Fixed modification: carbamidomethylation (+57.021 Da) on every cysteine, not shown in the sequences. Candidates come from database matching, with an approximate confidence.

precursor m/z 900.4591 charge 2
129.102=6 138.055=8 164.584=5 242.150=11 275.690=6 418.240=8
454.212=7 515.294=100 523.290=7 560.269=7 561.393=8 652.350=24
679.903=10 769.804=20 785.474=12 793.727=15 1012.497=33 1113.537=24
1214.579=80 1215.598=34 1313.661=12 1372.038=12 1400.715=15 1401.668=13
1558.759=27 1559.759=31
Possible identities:
* LQGTSVTTSCLHPGSVR | 99%
Chemical formula: C74H126N24O26S
Share of listed intensity explained: 65%
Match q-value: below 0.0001
Precursor neutral mass: 1798.904 Da
Residues the ladder does not order: L1-Q2, G3-S5, S9-L11, G14-R17
Interpreted peaks: b2 at 242.150; y4 at 418.240; y5 at 515.294; y6 at 652.350; y9 at 1012.497; y10 at 1113.537; y11 at 1214.579; y12 at 1313.661; y15 at 1558.759; y15 13C at 1559.759

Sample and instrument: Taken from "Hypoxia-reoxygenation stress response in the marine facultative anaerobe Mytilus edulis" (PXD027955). The sample is from Mytilus edulis. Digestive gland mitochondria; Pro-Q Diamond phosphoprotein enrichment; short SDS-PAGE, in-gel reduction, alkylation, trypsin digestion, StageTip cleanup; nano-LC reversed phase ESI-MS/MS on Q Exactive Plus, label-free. The sample: material: digestive gland mitochondria; extract: phosphoprotein enrichment; treatment: hypoxia-reoxygenation (10 min anoxia, 15 min reoxygenation). Cleaved with trypsin.